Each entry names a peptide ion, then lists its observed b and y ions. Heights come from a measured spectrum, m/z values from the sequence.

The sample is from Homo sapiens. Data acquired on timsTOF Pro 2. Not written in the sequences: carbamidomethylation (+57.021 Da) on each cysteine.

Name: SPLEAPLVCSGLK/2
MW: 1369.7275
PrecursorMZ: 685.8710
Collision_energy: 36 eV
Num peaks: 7
427.219 69 b4
498.256 79 b5
564.281 90 y5
595.309 100 b6
873.486 27 y8
944.523 68 y9
1073.566 35 y10

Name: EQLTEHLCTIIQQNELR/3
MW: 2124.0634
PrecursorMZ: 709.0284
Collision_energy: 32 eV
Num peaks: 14
450.749 100 y7++
531.289 44 y4
659.347 30 y5
738.342 34 b6
787.406 84 y6
877.946 50 y14++
900.490 60 y7
934.488 52 y15++
1011.456 15 b8
1013.574 42 y8
1112.504 62 b9
1114.621 27 y9
1225.588 54 b10
1338.672 25 b11

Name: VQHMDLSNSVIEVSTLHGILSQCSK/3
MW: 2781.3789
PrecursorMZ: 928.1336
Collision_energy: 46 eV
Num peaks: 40
365.193 54 b3
394.175 57 y3
406.192 61 b7++
418.221 12 y7++
496.234 47 b4
506.729 72 b9++
515.261 89 y9++
522.234 61 y4
609.266 52 y5
611.261 31 b5
665.843 100 y12++
677.327 60 b12++
715.377 80 y13++
722.350 80 y6
724.345 98 b6
726.861 51 b13++
779.898 64 y14++
835.434 69 y7
877.443 81 b16++
892.456 46 y8
925.420 28 b8
929.491 51 y17++
974.483 42 b18++
986.512 53 y18++
1012.452 6 b9
1029.515 40 y9
1030.028 73 y19++
1031.025 51 b19++
1087.567 33 b20++
1111.520 29 b10
1142.599 49 y10
1144.083 77 y21++
1209.604 52 y22++
1224.604 35 b11
1243.646 47 y11
1278.133 77 y23++
1330.678 29 y12
1353.647 52 b12
1429.747 60 y13
1539.747 10 b14

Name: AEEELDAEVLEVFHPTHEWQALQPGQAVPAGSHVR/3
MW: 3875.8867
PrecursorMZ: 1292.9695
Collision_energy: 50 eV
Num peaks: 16
459.172 51 b4
588.318 100 y12++
652.347 62 y13++
687.283 71 b6
723.390 37 y7
822.458 48 y8
1021.554 37 y10
1085.051 62 y20++
1099.515 27 b10
1175.628 38 y12
1202.107 69 y22++
1275.641 59 y23++
1287.611 87 b22++
1303.687 56 y13
1325.175 75 y24++
1351.640 61 b23++

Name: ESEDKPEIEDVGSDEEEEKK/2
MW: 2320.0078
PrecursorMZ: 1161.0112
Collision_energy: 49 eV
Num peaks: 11
461.151 63 b4
589.246 75 b5
791.378 18 y6
815.342 57 b7
906.405 55 y7
928.426 37 b8
1050.459 44 y9
1057.468 100 b9
1149.527 44 y10
1172.495 54 b10
1264.554 37 y11

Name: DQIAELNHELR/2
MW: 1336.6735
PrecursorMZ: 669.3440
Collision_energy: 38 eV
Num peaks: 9
357.177 68 b3
554.305 58 y4
557.257 87 b5
668.347 49 y5
670.341 95 b6
781.432 65 y6
910.474 54 y7
981.511 100 y8
1094.595 25 y9

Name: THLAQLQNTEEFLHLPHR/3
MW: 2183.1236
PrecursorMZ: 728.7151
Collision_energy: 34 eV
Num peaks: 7
352.198 85 b3
409.231 32 y3
659.374 44 y5
664.378 100 b6
881.455 63 y14++
916.974 32 y15++
973.516 88 y16++

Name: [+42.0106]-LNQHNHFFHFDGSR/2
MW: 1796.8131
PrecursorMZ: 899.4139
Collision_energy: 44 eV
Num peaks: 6
581.268 37 y5
718.327 100 y6
865.395 74 y7
933.433 80 b7
1080.501 84 b8
1217.560 57 b9

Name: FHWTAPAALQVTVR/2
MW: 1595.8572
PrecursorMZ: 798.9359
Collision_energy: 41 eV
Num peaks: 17
285.135 57 b2
471.214 24 b3
572.262 57 b4
602.362 27 y5
643.299 38 b5
715.446 48 y6
740.352 42 b6
786.483 25 y7
811.389 23 b7
857.520 37 y8
882.426 38 b8
954.573 100 y9
995.510 34 b9
1025.610 29 y10
1126.658 38 y11
1222.637 11 b11
1312.737 31 y12

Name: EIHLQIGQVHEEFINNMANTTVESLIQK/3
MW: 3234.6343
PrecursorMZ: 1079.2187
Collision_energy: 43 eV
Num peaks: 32
493.277 100 b4
501.340 43 y4
578.317 34 b10++
588.372 62 y5
621.336 57 b5
642.838 65 b11++
707.360 59 b12++
717.414 37 y6
734.420 34 b6
780.894 65 b13++
781.896 71 y14++
791.441 29 b7
816.483 51 y7
837.436 77 b14++
838.438 74 y15++
894.457 91 b15++
917.530 60 y8
951.479 46 b16++
1016.999 43 b17++
1018.568 79 b9
1018.578 31 y9
1109.539 34 b19++
1109.544 63 y19++
1132.621 54 y10
1160.063 56 b20++
1203.658 33 y11
1251.618 46 y22++
1260.121 74 b22++
1308.160 49 y23++
1428.732 30 y25++
1448.741 55 y13
1481.242 63 b26++